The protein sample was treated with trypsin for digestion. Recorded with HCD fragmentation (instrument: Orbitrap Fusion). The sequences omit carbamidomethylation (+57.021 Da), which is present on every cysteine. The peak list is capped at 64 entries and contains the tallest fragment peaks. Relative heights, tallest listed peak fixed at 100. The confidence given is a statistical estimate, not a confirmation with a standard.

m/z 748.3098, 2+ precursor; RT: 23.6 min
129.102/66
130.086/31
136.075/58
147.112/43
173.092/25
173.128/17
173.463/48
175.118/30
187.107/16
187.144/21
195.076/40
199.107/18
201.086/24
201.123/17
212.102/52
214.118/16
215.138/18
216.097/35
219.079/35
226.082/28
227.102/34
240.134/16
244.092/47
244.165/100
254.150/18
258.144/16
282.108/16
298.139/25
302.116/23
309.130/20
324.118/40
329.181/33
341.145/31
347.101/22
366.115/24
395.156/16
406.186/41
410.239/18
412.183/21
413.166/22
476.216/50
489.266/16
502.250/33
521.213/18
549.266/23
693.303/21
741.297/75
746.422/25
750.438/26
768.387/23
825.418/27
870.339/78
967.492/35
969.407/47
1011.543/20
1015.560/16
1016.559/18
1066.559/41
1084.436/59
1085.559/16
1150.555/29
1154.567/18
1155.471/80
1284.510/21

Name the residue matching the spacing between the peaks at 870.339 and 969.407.
Gap of 99.068 observed, consistent with residue mass 99.068 for valine (V).

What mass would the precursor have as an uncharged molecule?
It is 1494.605 Da, since (m/z − 1.00728) × 2 gives that value.

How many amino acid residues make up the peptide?
Length: 13 residues.

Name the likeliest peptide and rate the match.
NPEADVEGYDACR, very strong

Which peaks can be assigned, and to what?
m/z 136.075: imm Y
m/z 175.118: y1
m/z 195.076: b2-NH3
m/z 212.102: b2
m/z 298.139: PEA internal
m/z 324.118: b3-NH3
m/z 341.145: b3
m/z 347.101: DAC internal
m/z 395.156: b4-NH3
m/z 406.186: y3
m/z 412.183: b4
m/z 413.166: PEAD internal
m/z 521.213: y4
m/z 741.297: y6
m/z 870.339: y7
m/z 969.407: y8
m/z 1084.436: y9
m/z 1155.471: y10
m/z 1284.510: y11

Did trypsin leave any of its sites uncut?
None.

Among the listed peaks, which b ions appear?
b2, b3 and b4.

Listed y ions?
y1, y3, y4, y6, y7, y8, y9, y10 and y11.

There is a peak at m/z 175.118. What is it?
The peak at m/z 175.118 belongs to y1, i.e. the last residue (R), charge 1+.